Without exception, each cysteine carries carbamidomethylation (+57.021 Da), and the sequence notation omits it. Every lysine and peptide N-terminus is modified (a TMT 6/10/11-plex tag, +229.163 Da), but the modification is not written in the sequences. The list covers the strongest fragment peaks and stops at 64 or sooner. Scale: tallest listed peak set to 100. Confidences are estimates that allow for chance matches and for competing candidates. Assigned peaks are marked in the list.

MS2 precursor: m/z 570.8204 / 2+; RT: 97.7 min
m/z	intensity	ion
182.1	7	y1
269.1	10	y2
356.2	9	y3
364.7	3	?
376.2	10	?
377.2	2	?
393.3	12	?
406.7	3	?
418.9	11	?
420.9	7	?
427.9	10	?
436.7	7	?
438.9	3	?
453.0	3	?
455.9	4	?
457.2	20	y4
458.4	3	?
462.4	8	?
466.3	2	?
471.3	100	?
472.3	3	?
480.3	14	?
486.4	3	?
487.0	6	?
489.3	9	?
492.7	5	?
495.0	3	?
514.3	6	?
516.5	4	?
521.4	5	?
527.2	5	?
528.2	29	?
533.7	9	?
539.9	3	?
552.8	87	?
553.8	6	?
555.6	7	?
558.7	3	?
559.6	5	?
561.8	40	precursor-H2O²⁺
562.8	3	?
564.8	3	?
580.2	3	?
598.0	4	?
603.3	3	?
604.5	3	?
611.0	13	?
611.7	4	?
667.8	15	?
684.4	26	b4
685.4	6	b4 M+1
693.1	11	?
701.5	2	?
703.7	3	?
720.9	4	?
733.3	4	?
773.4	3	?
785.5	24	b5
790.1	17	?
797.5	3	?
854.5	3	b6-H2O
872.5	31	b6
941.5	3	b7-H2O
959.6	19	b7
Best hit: DLLLTSSY
ID confidence: 0.99
Other possibilities: nothing close
Mods: only the fixed ones | Elemental formula: C49[13C]4H86N9[15N]O17 | Monoisotopic mass: 1139.6277 Da | Protein: Amino acid transporter heavy chain SLC3A2 (SLC3A2, P08195) | Residues: 397-404 | Organism: Homo sapiens | Precursor neutral mass: 1139.626 Da | Termini: one end was not made by the enzyme | Order not fixed by the main ion series: D1-L4

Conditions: Sample origin: Homo sapiens. Conditions of this sample: fraction: 5. Peptides were produced with trypsin as the protease. Note that the data were acquired on Orbitrap Fusion Lumos with CID fragmentation. Fragment m/z values are accurate only to about 0.5.